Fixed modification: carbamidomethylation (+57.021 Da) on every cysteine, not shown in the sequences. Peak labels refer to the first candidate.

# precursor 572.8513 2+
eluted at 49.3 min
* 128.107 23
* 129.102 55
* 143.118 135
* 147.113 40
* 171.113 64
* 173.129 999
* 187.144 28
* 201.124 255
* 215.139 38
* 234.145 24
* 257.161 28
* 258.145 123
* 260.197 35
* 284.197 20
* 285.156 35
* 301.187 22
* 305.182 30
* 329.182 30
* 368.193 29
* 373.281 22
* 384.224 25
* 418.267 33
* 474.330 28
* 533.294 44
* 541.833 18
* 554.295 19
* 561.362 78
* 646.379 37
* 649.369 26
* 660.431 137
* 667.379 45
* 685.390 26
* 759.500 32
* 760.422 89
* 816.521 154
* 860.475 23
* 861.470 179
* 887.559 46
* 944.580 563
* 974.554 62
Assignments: 147.113 = y1 | 260.197 = y2 | 373.281 = y3 | 474.330 = y4 | 561.362 = y5 | 660.431 = y6 | 759.500 = y7 | 816.521 = y8 | 887.559 = y9 | 944.580 = y10 | 201.124 = b2 | 258.145 = b3 | 329.182 = b4 | 129.102 = y1-H2O | 368.193 = b5-H2O | 173.129 = a2 | 301.187 = a4 | 187.144 = TI-CO internal | 215.139 = TI internal | 285.156 = VGAG internal
Possible sequences:
1. TVGAGVVSTIIK: very strong
PTMs: none
Mass error: +1.5 ppm
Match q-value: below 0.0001
From protein: Elongation factor Tu (tuf, A0AA86DX87)
Neutral mass: 1143.688 Da

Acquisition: Organisms in this study: Sulfurospirillum multivorans and Sulfurospirillum cavolei NBRC 109482. Conditions of this sample: material: cells; extract: crude extract, short SDS gel cleanup. Protease for the digest: trypsin. For these measurements the instrument was Orbitrap Fusion and fragmentation was done by HCD.